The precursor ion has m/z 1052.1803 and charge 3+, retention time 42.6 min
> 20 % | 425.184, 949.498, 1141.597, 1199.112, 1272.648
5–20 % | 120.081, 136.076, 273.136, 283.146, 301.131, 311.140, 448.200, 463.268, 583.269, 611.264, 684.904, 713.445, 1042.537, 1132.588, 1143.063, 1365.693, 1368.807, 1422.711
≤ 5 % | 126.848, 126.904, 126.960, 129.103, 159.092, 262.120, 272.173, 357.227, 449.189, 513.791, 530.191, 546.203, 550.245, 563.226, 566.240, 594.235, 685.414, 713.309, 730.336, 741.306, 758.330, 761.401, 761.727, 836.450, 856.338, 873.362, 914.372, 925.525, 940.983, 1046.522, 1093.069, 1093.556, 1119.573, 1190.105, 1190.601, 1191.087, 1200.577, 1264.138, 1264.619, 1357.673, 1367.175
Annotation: 272.173 [y2]; 713.445 [y6]; 357.227 [y6(2+)]; 925.525 [y8]; 463.268 [y8(2+)]; 513.791 [y9(2+)]; 1368.807 [y12]; 684.904 [y12(2+)]; 836.450 [y15(2+)]; 949.498 [y17(2+)]; 1042.537 [y18(2+)]; 1093.069 [y19(2+)]; 1141.597 [y20(2+)]; 1199.112 [y21(2+)]; 1272.648 [y22(2+)]; 1365.693 [y23(2+)]; 1422.711 [y24(2+)]; 311.140 [b2]; 425.184 [b3]; 611.264 [b4]; 758.330 [b5]; 873.362 [b6]; 940.983 [y17-NH3(2+)]; 1132.588 [y20-H2O(2+)]; 1190.105 [y21-H2O(2+)]; 1190.601 [y21-NH3(2+)]; 1264.138 [y22-NH3(2+)]; 594.235 [b4-NH3]; 741.306 [b5-NH3]; 856.338 [b6-NH3]; 283.146 [a2]; 583.269 [a4]; 730.336 [a5]; 262.120 [internal FN]; 273.136 [internal NW-CO]; 301.131 [internal NW]; 448.200 [internal FNW]; 530.191 [internal PEGMD]; 563.226 [internal NWFD]; 120.081 [immonium F]; 136.076 [immonium Y]; 159.092 [immonium W]
Ranked matches: {"YFNWFDPTWPEGMDKTLTPDVSVRPR": "99%"}
Modified residues: none; Chemical formula: C146H208N36O41S; Theoretical neutral mass: 3153.5018 Da; Bond coverage: 14 of 25; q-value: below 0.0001; Protein match: Menaquinone reductase, iron-sulfur cluster-binding subunit (qrcC, Q72E85); Neutral mass: 3153.519 Da; Stretches of unproven order: Y1-F2, P10-E11, G12-D14, K15-L17, P19-D20, V21-R24, P25-R26

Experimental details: The study's record names Nitratidesulfovibrio vulgaris str. Hildenborough and Methanococcus maripaludis S2. Sample conditions: material: whole cells; medium: CCMA medium, anaerobic, 37 °C; time: stationary phase. Enzymatic digestion was performed using trypsin. Precursors were fragmented using HCD; instrument: Orbitrap Exploris 480.